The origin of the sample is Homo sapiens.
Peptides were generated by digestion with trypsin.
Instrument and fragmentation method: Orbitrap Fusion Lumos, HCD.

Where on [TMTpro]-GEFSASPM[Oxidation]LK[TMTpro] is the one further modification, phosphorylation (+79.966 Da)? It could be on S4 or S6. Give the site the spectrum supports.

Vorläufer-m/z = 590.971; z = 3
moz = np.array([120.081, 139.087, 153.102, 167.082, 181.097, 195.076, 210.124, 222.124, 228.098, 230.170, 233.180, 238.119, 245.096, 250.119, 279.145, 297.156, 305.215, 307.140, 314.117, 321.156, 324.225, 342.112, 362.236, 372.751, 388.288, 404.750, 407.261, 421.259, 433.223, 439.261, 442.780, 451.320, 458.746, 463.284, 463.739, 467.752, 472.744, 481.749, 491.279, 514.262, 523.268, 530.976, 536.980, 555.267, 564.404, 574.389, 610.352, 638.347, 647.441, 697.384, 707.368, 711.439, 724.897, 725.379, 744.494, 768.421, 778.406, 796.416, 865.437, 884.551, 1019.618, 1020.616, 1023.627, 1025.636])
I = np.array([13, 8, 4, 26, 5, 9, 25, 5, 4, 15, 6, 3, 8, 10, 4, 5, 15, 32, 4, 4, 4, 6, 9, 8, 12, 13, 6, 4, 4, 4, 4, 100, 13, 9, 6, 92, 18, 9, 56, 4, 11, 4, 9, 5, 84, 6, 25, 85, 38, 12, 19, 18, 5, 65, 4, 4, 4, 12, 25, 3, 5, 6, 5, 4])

The location is S6: [TMTpro]-GEFSAS[Phospho]PM[Oxidation]LK[TMTpro]. A fit to b4 at 725.379 and b5 at 796.416 is obtained with S6 and not with S4.

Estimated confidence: firm
Annotated peaks: [(120.081, "imm F"), (245.096, "internal PM[Oxidation]"), (305.215, "tag ion"), (362.236, "b1"), (372.751, "y4-64^2+"), (404.750, "y4^2+"), (439.261, "y5-98^2+"), (451.320, "y1"), (463.284, "a2"), (491.279, "b2"), (564.404, "y2"), (610.352, "a3"), (638.347, "b3"), (647.441, "y3-64"), (697.384, "a4"), (707.368, "b4-18"), (711.439, "y3"), (725.379, "b4"), (744.494, "y4-64"), (768.421, "a5"), (778.406, "b5-18"), (796.416, "b5"), (865.437, "b6-98")]